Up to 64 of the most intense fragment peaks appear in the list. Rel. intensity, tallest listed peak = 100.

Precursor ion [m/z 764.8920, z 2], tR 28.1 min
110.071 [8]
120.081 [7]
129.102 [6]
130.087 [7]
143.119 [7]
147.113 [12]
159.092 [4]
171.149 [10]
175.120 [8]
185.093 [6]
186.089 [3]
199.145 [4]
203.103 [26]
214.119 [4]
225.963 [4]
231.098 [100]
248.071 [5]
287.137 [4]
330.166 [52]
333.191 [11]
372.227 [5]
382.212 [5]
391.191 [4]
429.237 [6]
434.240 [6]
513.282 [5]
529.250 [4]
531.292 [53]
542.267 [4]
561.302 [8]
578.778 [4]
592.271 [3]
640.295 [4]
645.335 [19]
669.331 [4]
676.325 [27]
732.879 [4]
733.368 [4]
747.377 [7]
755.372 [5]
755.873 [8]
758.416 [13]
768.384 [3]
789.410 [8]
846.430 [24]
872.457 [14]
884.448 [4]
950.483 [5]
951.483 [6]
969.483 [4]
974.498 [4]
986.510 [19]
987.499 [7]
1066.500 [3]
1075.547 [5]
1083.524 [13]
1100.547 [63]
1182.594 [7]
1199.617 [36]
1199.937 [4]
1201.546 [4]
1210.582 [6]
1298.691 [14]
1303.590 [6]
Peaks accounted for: 129.10: y1-H2O; 130.09: y1-NH3; 147.11: y1; 159.09: Imm-W; 171.15: int VV-CO; 199.15: int VV; 203.10: a2; 214.12: int VN; 231.10: b2; 330.17: b3; 333.19: y2; 429.24: b4; 434.24: y3; 513.28: y4-H2O; 531.29: y4; 542.27: y9-NH3^2+; 640.30: b6-NH3; 645.34: y5; 758.42: y6; 872.46: y7; 884.45: b8; 969.48: y8-NH3; 986.51: y8; 1083.52: y9-NH3; 1100.55: y9; 1182.59: y10-NH3; 1199.62: y10; 1298.69: y11
Potential peptides:
  TEVVNNNLNPTWK [99%]
Elemental formula: C67H105N19O22
Calculated mass: 1527.7682 Da
Precursor mass error: +0.8 ppm
Share of listed intensity explained: 69%

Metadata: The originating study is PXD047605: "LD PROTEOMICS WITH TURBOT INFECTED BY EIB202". Sample source (organism): Scophthalmus maximus. Recorded for this sample: material: liver lipid droplets; time: 48 hours post-injection; treatment: PBS injection (control). The digesting enzyme was trypsin. Instrument and fragmentation method: Q Exactive HF, HCD.